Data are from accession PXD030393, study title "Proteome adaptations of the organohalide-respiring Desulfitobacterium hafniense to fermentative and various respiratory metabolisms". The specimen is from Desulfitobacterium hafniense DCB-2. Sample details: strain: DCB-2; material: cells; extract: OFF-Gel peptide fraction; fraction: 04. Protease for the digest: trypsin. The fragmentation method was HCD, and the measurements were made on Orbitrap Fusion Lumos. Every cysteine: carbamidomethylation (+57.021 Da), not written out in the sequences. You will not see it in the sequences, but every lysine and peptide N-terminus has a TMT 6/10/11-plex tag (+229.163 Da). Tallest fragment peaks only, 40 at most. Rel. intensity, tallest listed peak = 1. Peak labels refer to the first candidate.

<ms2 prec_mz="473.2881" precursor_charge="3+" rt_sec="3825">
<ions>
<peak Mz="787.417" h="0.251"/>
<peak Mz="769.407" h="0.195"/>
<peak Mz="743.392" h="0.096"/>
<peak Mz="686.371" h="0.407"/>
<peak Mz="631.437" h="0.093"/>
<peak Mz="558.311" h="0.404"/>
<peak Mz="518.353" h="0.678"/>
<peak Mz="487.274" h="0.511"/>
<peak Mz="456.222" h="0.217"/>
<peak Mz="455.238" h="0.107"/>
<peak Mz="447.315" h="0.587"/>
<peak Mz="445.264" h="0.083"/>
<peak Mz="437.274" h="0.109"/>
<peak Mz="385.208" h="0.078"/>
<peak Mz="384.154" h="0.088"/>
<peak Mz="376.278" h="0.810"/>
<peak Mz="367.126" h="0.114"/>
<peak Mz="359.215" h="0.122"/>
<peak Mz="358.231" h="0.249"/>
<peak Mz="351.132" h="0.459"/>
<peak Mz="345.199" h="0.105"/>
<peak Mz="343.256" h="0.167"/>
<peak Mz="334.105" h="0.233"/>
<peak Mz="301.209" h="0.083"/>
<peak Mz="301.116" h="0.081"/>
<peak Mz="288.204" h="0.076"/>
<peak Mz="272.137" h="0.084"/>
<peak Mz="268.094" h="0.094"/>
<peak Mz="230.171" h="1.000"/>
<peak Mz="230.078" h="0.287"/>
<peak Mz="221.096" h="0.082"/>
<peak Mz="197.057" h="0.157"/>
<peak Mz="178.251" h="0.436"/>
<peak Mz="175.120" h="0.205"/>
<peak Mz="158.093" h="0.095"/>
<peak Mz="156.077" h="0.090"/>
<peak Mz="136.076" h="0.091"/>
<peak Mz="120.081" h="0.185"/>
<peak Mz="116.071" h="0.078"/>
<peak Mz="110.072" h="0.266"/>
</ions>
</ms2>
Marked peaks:
ion	m/z
intact tag	230.17
b1	358.23
y1	376.28
y2	447.32
b2	487.27
y3	518.35
b3	558.31
y4	631.44
b4	686.37
b5-H2O	769.41
b5	787.42
Peptide call: QEAQTLAAK (99%)
PTMs: only the fixed ones | Molecular formula: C56[13C]8H110N14[15N]2O19 | Calculated monoisotopic mass: 1416.8342 Da | Precursor error: +5.8 ppm | Share of listed intensity explained: 54% | Cleavages seen: 8 of 8 | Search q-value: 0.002 | Species: Desulfitobacterium hafniense | Precursor neutral mass: 1416.842 Da | Order taken from the database: none